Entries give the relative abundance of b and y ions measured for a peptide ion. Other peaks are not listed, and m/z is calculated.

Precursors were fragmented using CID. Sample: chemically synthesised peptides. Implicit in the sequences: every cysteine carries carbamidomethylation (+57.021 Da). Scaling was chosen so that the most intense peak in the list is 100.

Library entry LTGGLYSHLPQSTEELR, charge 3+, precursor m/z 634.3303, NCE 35
209.1264  1 y3²⁺
215.1390  6 b2
272.1605  1 b3
288.2030  3 y2
324.1716  1 y5²⁺
329.1819  1 b4
367.6876  1 y6²⁺
415.2138  1 b8²⁺
417.2456  1 y3
442.2660  3 b5
471.7558  2 b9²⁺
480.2433  13 y8²⁺
520.2822  1 b10²⁺
536.7853  3 y9²⁺
546.2882  4 y4
584.3115  4 b11²⁺
605.3148  5 y10²⁺
605.3293  5 b6
647.3359  3 y5
648.8307  5 y11²⁺
678.3513  1 b13²⁺
692.3614  1 b7
730.3624  12 y12²⁺
734.3679  5 y6
742.8726  1 b14²⁺
786.9045  4 y13²⁺
807.3939  2 b15²⁺
815.4152  8 y14²⁺
829.4203  2 b8
843.9259  100 y15²⁺
862.4265  1 y7
863.9360  1 b16²⁺
894.4498  15 y16²⁺
942.5043  5 b9
959.4792  6 y8
1039.5571  1 b10
1072.5634  1 y9
1167.6157  1 b11
1209.6222  1 y10
1355.6954  1 b13

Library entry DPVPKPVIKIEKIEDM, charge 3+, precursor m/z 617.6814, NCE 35
213.0870  1 b2
265.0853  2 y2
269.1552  1 b5²⁺
312.1554  5 b3
318.1571  1 y5²⁺
367.2158  1 b7²⁺
382.6784  1 y6²⁺
394.1279  1 y3
409.2082  1 b4
423.7578  1 b8²⁺
439.2204  2 y7²⁺
487.8053  2 b9²⁺
503.2679  3 y8²⁺
507.2119  1 y4
537.3031  1 b5
544.3474  2 b10²⁺
559.8099  1 y9²⁺
608.8687  3 b11²⁺
634.3559  1 b6
635.3069  2 y5
657.8705  7 y11²⁺
672.9161  2 b12²⁺
721.9180  2 y12²⁺
729.4581  3 b13²⁺
733.4243  1 b7
764.3495  5 y6
770.4444  100 y13²⁺
793.9794  7 b14²⁺
819.9786  5 y14²⁺
846.5084  2 b8
851.4929  2 b15²⁺
868.5049  1 y15²⁺
877.4335  7 y7
974.6033  1 b9
1005.5285  1 y8
1087.6874  1 b10
1118.6125  1 y9
1217.6810  1 y10
1314.7338  2 y11

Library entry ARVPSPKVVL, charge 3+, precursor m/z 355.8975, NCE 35
132.1019  15 y1
164.1106  1 b3²⁺
212.6370  2 b4²⁺
228.1455  1 b2
231.1703  1 y2
256.1530  14 b5²⁺
278.1969  12 y5²⁺
304.6794  1 b6²⁺
327.2139  9 b3
330.2387  1 y3
370.2393  1 y7²⁺
418.2610  2 b8²⁺
419.7735  1 y8²⁺
424.2667  1 b4
467.7953  100 b9²⁺
497.8240  1 y9²⁺
511.2987  5 b5
555.3865  15 y5
608.3515  2 b6
642.4185  1 y6
736.4464  1 b7
739.4713  1 y7
835.5148  1 b8
838.5397  1 y8

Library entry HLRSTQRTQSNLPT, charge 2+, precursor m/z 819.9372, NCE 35
251.1503  15 b2
330.2024  7 y3
407.2514  5 b3
444.2453  3 y4
494.2834  12 b4
531.2773  3 y5
554.8021  8 b9²⁺
573.2991  9 y10²⁺
595.3311  12 b5
598.3182  5 b10²⁺
616.8151  39 y11²⁺
655.3396  100 b11²⁺
659.3359  2 y6
694.8657  88 y12²⁺
723.3896  39 b6
760.3835  12 y7
760.4080  12 b13²⁺
879.4908  29 b7
916.4847  20 y8
1145.5909  16 y10
1232.6229  24 y11
1309.6720  3 b11

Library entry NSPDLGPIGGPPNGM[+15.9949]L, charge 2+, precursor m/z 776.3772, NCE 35
279.1373  1 y2
299.1350  1 b3
336.1588  1 y3
414.1619  3 b4
450.2017  1 y4
527.2460  16 b5
547.2545  1 y5
584.2675  5 b6
644.3073  22 y6
681.3203  2 b7
701.3287  29 y7
758.3502  100 y8
794.4043  25 b8
851.4258  17 b9
871.4342  1 y9
908.4472  18 b10
968.4870  15 y10
1005.5000  1 b11
1025.5084  47 y11
1102.5527  1 b12
1138.5925  9 y12
1216.5957  2 b13
1253.6195  1 y13
1273.6172  1 b14
1350.6722  1 y14
1420.6526  1 b15
1437.7042  1 y15

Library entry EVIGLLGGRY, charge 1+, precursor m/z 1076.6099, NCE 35
338.1823  2 y2
342.2024  3 b3
395.2037  5 y3
399.2238  7 b4
452.2252  5 y4
512.3079  18 b5
565.3093  7 y5
625.3920  8 b6
678.3933  8 y6
682.4134  3 b7
735.4148  10 y7
739.4349  4 b8
848.4988  7 y8
895.5359  100 b9
947.5673  98 y9

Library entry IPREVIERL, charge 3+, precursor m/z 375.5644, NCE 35
132.1019  1 y1
184.1263  1 b3²⁺
209.1264  1 y3²⁺
211.1441  1 b2
248.6475  1 b4²⁺
265.6685  2 y4²⁺
288.2030  1 y2
298.1818  3 b5²⁺
315.2027  1 y5²⁺
354.7238  2 b6²⁺
417.2456  7 y3
419.2451  1 b7²⁺
457.7745  4 y7²⁺
496.2878  1 b4
497.2956  3 b8²⁺
506.3009  100 y8²⁺
530.3297  4 y4
595.3562  3 b5
629.3981  1 y5
708.4403  1 b6
758.4407  1 y6

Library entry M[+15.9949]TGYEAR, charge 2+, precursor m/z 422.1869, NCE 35
175.1190  22 y1
246.1561  56 y2
249.0903  47 b2
306.1118  12 b3
348.6692  8 y6²⁺
375.1987  31 y3
469.1751  15 b4
538.2620  28 y4
595.2834  100 y5
598.2177  17 b5
669.2549  6 b6
696.3311  40 y6